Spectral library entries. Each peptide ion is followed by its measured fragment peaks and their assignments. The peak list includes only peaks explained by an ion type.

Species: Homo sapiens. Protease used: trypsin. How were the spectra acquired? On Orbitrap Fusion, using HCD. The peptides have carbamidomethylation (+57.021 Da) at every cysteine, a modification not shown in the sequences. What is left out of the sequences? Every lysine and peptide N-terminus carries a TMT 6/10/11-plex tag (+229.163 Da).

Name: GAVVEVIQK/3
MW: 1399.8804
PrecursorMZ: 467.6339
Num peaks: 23
201.123 21 VE-CO internal
229.118 27 VE internal
230.169 170 cleaved tag
242.149 20 IQ internal
244.157 94 y2-NH3++
252.671 26 y2++
287.192 24 b1
330.233 39 a2
358.228 174 b2
376.275 453 y1
429.302 95 a3
457.297 506 b3
486.323 86 y2-H2O
487.308 233 y2-NH3
504.333 676 y2
528.370 49 a4
556.364 442 b4
617.418 207 y3
657.412 147 a5
685.406 999 b5
716.486 40 y4
756.483 52 a6
784.475 191 b6
Certainty: firm, 99%

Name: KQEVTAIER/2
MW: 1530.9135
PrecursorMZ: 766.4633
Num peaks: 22
158.093 80 y1-NH3
175.118 999 y1
230.170 651 cleaved tag
522.827 285 b5++
549.336 104 b6-H2O++
558.344 768 b6++
587.433 163 b1
589.332 125 y5
614.885 208 b7++
679.404 222 b8++
688.397 310 y6
715.494 91 b2
757.455 122 parent-H2O++
757.953 674 parent-NH3++
817.442 85 y7
844.529 286 b3
943.593 104 b4
945.509 188 y8
1044.636 130 b5
1115.679 191 b6
1228.764 115 b7
1357.791 504 b8
Certainty: firm, 99%

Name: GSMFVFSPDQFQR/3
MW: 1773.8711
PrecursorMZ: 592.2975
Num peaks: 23
120.080 999 immonium F
157.097 36 SP-CO internal
175.118 69 y1
185.092 34 SP internal
213.087 44 PD internal
230.170 197 cleaved tag
286.148 37 y2-NH3
341.146 53 PDQ internal
374.223 72 b2
450.243 33 y3
477.268 65 a3
505.260 241 b3
561.274 37 y4-NH3
578.300 121 y4
624.338 107 a4
652.332 304 b4
693.331 122 y5
723.400 68 a5
751.403 152 b5
790.382 192 y6
877.412 89 y7
1006.464 31 y8-H2O
1024.487 57 y8
Certainty: firm, 99%

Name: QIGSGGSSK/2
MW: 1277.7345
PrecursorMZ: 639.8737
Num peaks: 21
230.170 999 cleaved tag
330.233 302 a1
358.228 774 b1
376.275 169 y1
443.316 106 a2
463.309 91 y2
471.312 217 b2
528.331 123 b3
550.344 60 y3
587.371 40 a4
607.361 91 y4
615.364 101 b4
630.870 85 parent-H2O++
631.359 121 parent-NH3++
664.381 173 y5
672.389 55 b5
729.409 62 b6
751.412 132 y6
808.434 508 y7
816.448 59 b7
921.515 491 y8
Certainty: firm, 99%